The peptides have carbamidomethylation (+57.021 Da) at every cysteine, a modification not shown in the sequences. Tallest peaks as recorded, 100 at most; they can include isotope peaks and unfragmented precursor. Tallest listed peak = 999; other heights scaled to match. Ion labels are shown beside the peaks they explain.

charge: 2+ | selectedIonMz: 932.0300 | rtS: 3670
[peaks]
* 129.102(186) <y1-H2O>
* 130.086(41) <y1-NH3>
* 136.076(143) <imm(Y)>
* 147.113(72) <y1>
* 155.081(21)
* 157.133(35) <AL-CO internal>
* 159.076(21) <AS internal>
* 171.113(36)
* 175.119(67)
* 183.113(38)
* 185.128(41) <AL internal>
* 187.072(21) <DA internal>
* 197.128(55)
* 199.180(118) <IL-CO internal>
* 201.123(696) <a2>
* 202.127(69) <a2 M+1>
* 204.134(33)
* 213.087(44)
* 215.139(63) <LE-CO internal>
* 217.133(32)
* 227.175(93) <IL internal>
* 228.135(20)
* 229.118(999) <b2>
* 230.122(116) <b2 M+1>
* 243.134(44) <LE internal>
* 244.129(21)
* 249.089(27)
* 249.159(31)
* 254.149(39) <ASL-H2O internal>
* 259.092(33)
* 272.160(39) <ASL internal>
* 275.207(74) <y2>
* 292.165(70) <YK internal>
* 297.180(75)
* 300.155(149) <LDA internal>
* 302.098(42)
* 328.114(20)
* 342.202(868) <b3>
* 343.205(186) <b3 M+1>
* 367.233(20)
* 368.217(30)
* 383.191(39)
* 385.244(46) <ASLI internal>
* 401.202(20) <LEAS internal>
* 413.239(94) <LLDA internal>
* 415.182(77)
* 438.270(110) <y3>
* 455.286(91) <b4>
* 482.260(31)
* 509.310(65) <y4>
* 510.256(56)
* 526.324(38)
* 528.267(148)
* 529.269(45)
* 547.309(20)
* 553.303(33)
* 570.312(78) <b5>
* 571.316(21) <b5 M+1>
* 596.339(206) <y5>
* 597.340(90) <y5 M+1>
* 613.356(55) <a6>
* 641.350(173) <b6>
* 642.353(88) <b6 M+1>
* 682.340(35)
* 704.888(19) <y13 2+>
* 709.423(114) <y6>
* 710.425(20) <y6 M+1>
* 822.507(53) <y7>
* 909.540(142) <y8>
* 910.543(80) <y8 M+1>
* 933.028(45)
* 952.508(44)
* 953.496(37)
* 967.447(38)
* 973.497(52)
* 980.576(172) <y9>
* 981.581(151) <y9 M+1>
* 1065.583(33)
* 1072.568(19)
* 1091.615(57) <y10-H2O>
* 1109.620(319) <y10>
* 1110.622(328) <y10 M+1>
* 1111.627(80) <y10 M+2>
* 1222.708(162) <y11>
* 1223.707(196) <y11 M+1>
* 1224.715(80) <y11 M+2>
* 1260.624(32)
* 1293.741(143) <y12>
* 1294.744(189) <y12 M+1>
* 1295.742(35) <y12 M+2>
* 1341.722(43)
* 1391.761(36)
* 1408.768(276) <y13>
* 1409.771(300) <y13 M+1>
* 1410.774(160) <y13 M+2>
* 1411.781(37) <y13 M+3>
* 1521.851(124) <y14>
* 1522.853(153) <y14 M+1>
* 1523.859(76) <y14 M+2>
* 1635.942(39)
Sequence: DILLDALEASLISAYKK
ID confidence: near certain, 99%
Backbone bonds with an ion: 15 of 16; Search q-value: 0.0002; From protein: Transcription termination/antitermination protein NusA (nusA, U4Q8N7); Position in protein: 27-43; Species: Tepidanaerobacter acetatoxydans; Neutral mass: 1862.045 Da

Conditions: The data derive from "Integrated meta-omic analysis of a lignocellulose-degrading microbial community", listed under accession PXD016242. Recorded for this sample: organism: SEM1b microbial consortium (Ruminiclostridium thermocellum, Coprothermobacter proteolyticus, Methanothermobacter thermautotrophicus and others); material: cells from culture; medium: spruce cellulose medium; time: 13 h. Enzyme used for proteolysis: trypsin. Data were collected with HCD fragmentation on Q Exactive.